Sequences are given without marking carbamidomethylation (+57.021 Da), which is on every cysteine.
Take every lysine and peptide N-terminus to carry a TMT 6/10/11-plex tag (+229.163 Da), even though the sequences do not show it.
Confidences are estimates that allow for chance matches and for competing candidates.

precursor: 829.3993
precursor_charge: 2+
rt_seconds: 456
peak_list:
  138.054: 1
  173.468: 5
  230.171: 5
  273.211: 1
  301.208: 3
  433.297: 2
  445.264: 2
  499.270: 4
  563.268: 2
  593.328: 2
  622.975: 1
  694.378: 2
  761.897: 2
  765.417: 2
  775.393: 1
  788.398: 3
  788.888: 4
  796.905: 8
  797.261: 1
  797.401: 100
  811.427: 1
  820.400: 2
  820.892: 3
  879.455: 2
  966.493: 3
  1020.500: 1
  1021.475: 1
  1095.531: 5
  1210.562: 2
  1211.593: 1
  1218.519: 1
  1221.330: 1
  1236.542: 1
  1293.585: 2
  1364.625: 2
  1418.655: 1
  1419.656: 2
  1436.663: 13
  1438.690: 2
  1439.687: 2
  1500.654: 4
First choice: AM(ox)DESNATCGK
Assignment confidence: 90%
Alternatives: nothing close
Mass error: -0.8 ppm | Explained intensity: 68% | Bonds covered: 9 of 10 | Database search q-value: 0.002 | Protein's organism: Chlamydomonas reinhardtii | Peptide ends: one end was not made by the enzyme
Peak identities:
whole tag 230.171
a1 273.211
b1 301.208
y2 433.297
b3-CH4SO 499.270
b3 563.268
y3 593.328
y4 694.378
y5 765.417
parent-CH4SO++ 797.401
parent-H2O++ 820.400
parent-NH3++ 820.892
y6 879.455
y7 966.493
y8 1095.531
y9 1210.562

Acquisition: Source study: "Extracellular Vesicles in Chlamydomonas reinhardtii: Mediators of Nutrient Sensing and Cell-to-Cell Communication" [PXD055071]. The sample analysed here came from Chlamydomonas reinhardtii. Conditions of this sample: material: extracellular vesicles from culture medium. Digested with trypsin. The mass spectrometer used was Orbitrap Fusion, with HCD as the fragmentation method.